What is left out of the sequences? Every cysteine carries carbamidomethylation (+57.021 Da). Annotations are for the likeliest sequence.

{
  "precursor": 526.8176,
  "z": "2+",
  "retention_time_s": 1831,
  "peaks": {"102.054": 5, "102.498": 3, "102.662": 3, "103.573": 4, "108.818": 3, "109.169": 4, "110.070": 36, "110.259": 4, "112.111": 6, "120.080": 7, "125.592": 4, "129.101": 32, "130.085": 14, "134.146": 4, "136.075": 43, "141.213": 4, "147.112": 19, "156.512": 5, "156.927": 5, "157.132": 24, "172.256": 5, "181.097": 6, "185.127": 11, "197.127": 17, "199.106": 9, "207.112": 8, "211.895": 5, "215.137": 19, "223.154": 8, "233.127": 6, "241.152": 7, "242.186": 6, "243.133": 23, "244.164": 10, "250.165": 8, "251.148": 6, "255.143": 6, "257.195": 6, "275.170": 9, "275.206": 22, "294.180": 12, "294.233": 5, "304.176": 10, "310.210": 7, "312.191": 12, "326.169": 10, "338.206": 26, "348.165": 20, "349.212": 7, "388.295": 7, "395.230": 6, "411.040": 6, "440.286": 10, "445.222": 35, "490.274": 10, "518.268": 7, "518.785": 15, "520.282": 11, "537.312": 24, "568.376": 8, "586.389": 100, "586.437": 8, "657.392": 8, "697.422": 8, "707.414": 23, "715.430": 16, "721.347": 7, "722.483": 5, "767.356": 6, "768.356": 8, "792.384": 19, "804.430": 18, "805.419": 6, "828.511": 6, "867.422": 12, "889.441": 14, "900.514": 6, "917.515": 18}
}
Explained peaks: 147.11 y1, 275.21 y2, 586.39 y5, 715.43 y6, 828.51 y7, 338.21 b3, 129.10 y1-H2O, 130.09 y1-NH3, 257.20 y2-H2O, 568.38 y5-H2O, 697.42 y6-H2O, 349.21 y6-H2O++, 207.11 b2-H2O, 197.13 a2, 310.21 a3, 294.18 PTI-H2O internal, 312.19 PTI internal, 440.29 PTIK internal, 102.05 imm. E
Top hit: [-17.0265]-QILEPTIKK (confident, 99%)
PTMs: cyclisation to pyroglutamate on the N-terminus
Chemical formula: C49H85N11O14
Mass error: -6.7 ppm
Share of listed intensity explained: 35%
Cleavages seen: 5 of 8
Source protein: Amidophosphoribosyltransferase (Fjoh_1130, A5FKV7)
Species: Flavobacterium johnsoniae
Measured neutral mass: 1051.621 Da
Residues whose order the peaks leave open: Q1-I2, P5-I7

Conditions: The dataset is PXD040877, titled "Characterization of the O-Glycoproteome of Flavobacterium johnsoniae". Sample source (organism): Flavobacterium johnsoniae UW101. Digestion: trypsin. The spectra were recorded on Orbitrap Fusion Lumos.